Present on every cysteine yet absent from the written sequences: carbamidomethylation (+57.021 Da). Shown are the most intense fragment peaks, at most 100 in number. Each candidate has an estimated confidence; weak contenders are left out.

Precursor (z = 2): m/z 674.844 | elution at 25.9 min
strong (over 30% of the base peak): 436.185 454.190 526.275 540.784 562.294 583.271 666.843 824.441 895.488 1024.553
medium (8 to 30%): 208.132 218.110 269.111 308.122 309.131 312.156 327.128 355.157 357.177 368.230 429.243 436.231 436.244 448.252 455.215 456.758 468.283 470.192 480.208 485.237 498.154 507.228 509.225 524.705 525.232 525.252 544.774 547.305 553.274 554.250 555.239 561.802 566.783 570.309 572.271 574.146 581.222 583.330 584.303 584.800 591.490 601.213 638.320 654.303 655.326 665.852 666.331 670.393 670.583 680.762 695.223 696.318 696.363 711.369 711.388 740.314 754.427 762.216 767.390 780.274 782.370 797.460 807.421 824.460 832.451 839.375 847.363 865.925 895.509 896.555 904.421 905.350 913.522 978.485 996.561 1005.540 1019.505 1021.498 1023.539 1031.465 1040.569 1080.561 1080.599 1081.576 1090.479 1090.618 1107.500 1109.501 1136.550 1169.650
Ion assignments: 269.11 y2; 308.12 y3-H2O; 357.18 int QDI; 436.19 y4-H2O; 448.25 b8^2; 454.19 y4; 468.28 b4; 470.19 int PEQD; 507.23 y5-H2O; 525.23 y5; 540.78 b10^2; 583.27 int PEQDI; 584.30 b11^2; 584.80 b11^2+i; 638.32 y6; 666.33 parent-NH3^2; 711.37 b6; 807.42 b7-NH3; 824.46 b7; 895.49 b8; 1005.54 b9-H2O; 1023.54 b9; 1080.56 b10; 1090.48 y10-NH3; 1107.50 y10
Potential peptides:
1. KLPEQDIAQGSY | near certain, 99%
Formula: C59H93N15O21; Backbone bonds with an ion: 8 of 11; Observed mass: 1347.673 Da; Termini: one end was not made by the enzyme; Residues the ladder does not order: K1-L2, P3-E4, Q5-D6

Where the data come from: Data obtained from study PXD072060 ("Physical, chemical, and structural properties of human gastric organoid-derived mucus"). Species listed for the study: Homo sapiens and Sus scrofa domesticus. Digest: trypsin. Instrument for these spectra: Bruker Daltonics timsTOF series.